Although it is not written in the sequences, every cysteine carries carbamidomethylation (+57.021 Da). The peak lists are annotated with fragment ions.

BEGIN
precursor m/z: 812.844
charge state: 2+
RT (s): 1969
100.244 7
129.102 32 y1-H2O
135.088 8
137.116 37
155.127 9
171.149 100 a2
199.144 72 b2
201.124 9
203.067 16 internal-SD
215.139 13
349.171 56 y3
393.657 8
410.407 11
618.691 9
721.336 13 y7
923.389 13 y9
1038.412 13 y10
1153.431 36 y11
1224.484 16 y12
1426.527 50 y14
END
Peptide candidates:
1. VVSDADDSDSDAVSDK 90%
Modified residues: none
Formula: C63H101N17O33
Cleavages seen: 7 of 15
Protein match: Protein IWS1 homolog (IWS1, Q96ST2)
Taxon: Homo sapiens
Measured neutral mass: 1623.673 Da

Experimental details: The specimen is from Homo sapiens. The sample: material: formalin-fixed paraffin-embedded tumor tissue; clinical group: diffuse large B-cell lymphoma; mixed: patient tumor and super-SILAC cell line standard; extract: tryptic peptides, strong anion exchange fractionation. Digestion of the proteins employed trypsin. The peptide ions were fragmented by HCD.